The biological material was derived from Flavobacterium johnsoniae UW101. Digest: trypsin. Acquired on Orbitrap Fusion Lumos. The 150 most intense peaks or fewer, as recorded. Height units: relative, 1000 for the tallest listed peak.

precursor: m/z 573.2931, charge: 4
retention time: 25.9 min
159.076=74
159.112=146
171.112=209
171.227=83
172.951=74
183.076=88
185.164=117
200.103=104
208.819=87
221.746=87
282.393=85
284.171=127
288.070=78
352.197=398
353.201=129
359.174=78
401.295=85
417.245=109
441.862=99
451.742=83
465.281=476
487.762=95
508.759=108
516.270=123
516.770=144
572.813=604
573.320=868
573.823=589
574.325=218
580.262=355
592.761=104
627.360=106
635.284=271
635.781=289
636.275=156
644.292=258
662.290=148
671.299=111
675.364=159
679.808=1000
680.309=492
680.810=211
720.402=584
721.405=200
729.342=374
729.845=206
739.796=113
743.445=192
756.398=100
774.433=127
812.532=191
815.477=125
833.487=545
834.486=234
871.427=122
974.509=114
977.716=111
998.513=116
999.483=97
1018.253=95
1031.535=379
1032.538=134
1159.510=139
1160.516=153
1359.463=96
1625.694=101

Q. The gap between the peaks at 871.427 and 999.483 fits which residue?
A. The gap is 128.056, which matches glutamine (Q), residue mass 128.059.

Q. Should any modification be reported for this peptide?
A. Yes. The peptide carries the following: carbamidomethylation on C12.

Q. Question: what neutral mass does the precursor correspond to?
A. Multiplying (m/z − 1.00728) by 4 gives a neutral mass of 2289.143 Da.

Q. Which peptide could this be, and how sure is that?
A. LTHIPTGLVAQC(cam)QDEKSQHK
Probability: 99%

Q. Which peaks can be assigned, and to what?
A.
ion	m/z
internal TG	159.076
internal GL	171.112
internal AQ	200.103
y(2)	284.171
b(3)	352.197
b(3) iso1	353.201
b(8)(2+)	417.245
b(4)	465.281
y(9)(2+)	580.262
y(5)	627.360
y(10)-18(2+)	635.284
y(10)-17(2+)	635.781
y(10)(2+)	644.292
y(11)-17(2+)	671.299
y(11)(2+)	679.808
y(11)(2+) iso1	680.309
y(11)(2+) iso2	680.810
b(7)	720.402
b(7) iso1	721.405
y(12)(2+)	729.342
y(12)(2+) iso1	729.845
y(6)	756.398
b(8)-18	815.477
b(8)	833.487
b(8) iso1	834.486
y(7)	871.427
y(8)	999.483
y(9)	1159.510
y(9) iso1	1160.516

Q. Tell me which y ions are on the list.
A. y2, y5, y6, y7, y8, y9, y10, y11 and y12.

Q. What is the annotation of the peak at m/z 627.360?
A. The peak at m/z 627.360 comes from y(5), that is, the last 5 residues (KSQHK), charge 1+.

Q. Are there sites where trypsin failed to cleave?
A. 1, namely after K16.

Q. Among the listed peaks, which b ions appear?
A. b3, b4, b7 and b8.